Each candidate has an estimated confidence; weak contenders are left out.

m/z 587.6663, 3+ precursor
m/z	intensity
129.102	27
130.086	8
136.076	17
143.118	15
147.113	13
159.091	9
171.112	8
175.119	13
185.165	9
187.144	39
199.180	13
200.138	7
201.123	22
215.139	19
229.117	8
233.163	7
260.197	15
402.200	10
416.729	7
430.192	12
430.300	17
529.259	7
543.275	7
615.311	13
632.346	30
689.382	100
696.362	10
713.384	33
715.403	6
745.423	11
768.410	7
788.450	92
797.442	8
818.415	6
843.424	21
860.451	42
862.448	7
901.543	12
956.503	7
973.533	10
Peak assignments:
ion	m/z
y(1)-H2O	129.102
y(1)-NH3	130.086
internal GL-CO	143.118
y(1)	147.113
internal GL	171.112
y(3)++	187.144
a(2)	201.123
b(2)	229.117
y(2)	260.197
y(4)	430.300
y(7)	689.382
b(6)-NH3	696.362
b(6)	713.384
y(8)	788.450
b(7)-NH3	843.424
b(7)	860.451
b(8)-NH3	956.503
b(8)	973.533
Candidates:
1) DIKLENFLVGSDGLIK [99%]
Elemental formula: C80H133N19O25 | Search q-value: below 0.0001 | Protein match: Cyclin-G-associated kinase (100123915, A0A7M7LMT1) | Protein's organism: Nasonia vitripennis

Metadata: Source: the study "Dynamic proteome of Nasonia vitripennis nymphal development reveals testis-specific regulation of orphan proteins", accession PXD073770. Organism(s): Nasonia vitripennis. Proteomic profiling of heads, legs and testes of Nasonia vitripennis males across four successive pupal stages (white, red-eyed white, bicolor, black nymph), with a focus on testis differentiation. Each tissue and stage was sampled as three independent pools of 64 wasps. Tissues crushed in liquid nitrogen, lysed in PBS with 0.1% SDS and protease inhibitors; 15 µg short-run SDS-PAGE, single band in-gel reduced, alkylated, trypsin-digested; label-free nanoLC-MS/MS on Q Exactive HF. Digestion was done with trypsin. Source instrument: Q Exactive HF.